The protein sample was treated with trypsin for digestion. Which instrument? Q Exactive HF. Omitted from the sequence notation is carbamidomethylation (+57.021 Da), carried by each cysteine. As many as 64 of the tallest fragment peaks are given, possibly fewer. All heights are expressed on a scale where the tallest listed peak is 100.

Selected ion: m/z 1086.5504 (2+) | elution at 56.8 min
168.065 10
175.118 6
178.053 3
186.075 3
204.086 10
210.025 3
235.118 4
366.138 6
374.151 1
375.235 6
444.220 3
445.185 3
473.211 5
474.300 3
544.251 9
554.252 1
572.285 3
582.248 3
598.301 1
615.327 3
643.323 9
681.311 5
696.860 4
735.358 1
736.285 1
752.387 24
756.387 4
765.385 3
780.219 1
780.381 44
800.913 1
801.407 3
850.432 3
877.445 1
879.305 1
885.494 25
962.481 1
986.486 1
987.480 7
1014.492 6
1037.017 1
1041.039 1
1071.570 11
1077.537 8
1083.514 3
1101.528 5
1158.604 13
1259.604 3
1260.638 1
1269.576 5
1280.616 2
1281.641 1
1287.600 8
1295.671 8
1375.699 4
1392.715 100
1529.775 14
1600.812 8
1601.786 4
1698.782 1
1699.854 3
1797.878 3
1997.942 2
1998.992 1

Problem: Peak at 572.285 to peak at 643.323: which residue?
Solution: Gap of 71.038 observed, consistent with residue mass 71.037 for alanine (A).

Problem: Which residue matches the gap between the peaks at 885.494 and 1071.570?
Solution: With a residue mass of 186.079, tryptophan (W) matches the gap of 186.076.

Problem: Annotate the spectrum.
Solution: 175.118 y1 +R; 375.235 y3 +SL; 474.300 y4 +V; 885.494 y7 +PWQ; 1071.570 y8 +W; 1158.604 y9 +S; 1295.671 y10 +H; 1392.715 y11 +P; 696.860 y11++; 1529.775 y12 +H; 765.385 y12++; 1600.812 y13 +A; 800.913 y13++; 1699.854 y14 +V; 850.432 y14++; 987.480 y17++ +GGC; 1037.017 y18++ +V; 473.211 b5; 572.285 b6 +V; 643.323 b7 +A; 780.381 b8 +H; 877.445 b9 +P; 1014.492 b10 +H; 1101.528 b11 +S; 1287.600 b12 +W; 1698.782 b15 +PWQ; 1797.878 b16 +V; 1375.699 y11-NH3; 756.387 y12-H2O++; 1083.514 b11-H2O; 1269.576 b12-H2O; 615.327 a7; 752.387 a8; 1259.604 a12; 1077.537 precursor-H2O++; 235.118 int. HP; 374.151 int. VGGC; 598.301 int. PWQVS

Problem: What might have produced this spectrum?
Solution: VVGGCVAHPHSWPWQVSLR
Assignment confidence: confident, 99%

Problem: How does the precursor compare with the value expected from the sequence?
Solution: m/z (calc) = 1086.5496; error = +0.7 ppm.